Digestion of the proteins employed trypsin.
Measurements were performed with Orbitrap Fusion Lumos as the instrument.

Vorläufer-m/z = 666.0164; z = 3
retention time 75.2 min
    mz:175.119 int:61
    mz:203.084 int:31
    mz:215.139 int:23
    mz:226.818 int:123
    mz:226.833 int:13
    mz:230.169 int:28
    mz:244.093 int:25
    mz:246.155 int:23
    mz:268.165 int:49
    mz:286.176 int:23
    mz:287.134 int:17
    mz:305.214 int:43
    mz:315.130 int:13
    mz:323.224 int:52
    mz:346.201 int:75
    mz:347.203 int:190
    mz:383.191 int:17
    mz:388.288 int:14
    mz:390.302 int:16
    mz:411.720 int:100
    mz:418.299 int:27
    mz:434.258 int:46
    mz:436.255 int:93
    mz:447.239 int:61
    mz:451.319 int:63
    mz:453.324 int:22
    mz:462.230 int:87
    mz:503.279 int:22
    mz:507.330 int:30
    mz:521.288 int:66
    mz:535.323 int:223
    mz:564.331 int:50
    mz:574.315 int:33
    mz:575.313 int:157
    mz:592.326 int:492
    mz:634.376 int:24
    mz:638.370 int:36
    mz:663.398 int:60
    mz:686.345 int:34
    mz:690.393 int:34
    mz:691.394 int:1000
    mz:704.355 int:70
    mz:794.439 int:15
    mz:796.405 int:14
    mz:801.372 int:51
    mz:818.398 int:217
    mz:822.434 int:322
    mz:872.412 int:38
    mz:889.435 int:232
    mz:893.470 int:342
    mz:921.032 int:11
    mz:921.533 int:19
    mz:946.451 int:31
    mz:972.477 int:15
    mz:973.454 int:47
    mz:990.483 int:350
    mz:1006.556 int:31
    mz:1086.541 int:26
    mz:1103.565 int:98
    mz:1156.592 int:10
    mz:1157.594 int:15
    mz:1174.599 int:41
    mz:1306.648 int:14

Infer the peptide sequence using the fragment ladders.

A precursor at m/z 666.0164 with charge 3+ means a neutral mass of 1995.027 Da.

The y-ion series, read from the C-terminus, with a start of 19.018 (water plus a proton):
y1 175.119: +156.101 = R
y2 246.155: +71.036 = A
y3 347.203: +101.048 = T
y4 462.230: +115.027 = D
y5 575.313: +113.083 = L/I
y6 704.355: +129.042 = E
y7 818.398: +114.043 = N
y8 889.435: +71.037 = A
y9 990.483: +101.048 = T
y10 1103.565: +113.082 = L/I
y11 1174.599: +71.034 = A
Delta mass, final y ion to intact peptide (MH+): 821.44 = unidentified residues

From a start of one proton (1.007), the b ions read from the N-terminal end:
b1 434.258: +433.251 = E with the terminal +304.21
b2 521.288: +87.030 = S
b3 592.326: +71.038 = A
b4 691.394: +99.068 = V
b5 822.434: +131.040 = M
b6 893.470: +71.036 = A
b7 1006.556: +113.086 = L/I

Match: [TMTpro]-ESAVMAITANELDTAR, calculated mass 1995.027 Da. Telling L from I takes more than these masses.

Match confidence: secure, 99%
Annotated peaks:
b4+: 691.394
b3+: 592.326
y9+: 990.483
b6+: 893.470
b5+: 822.434
y8+: 889.435
y7+: 818.398
y3+: 347.203
y5+: 575.313
y10+: 1103.565
y4+: 462.230
y6+: 704.355
b2+: 521.288
y1+: 175.119
a4+: 663.398
y7-NH3+: 801.372
a3+: 564.331
int(AIT-H2O): 268.165
y9-NH3+: 973.454
b1+: 434.258
whole tag: 305.214
y11+: 1174.599
y8-NH3+: 872.412
y6-H2O+: 686.345
b3-H2O+: 574.315
int(MA): 203.084
b7+: 1006.556
y10-NH3+: 1086.541
int(NE): 244.093
int(IT): 215.139
y2+: 246.155
int(AIT): 286.176
b2-H2O+: 503.279
int(TAN): 287.134
a5+: 794.439
y9-H2O+: 972.477
int(ANE): 315.130
y11-H2O+: 1156.592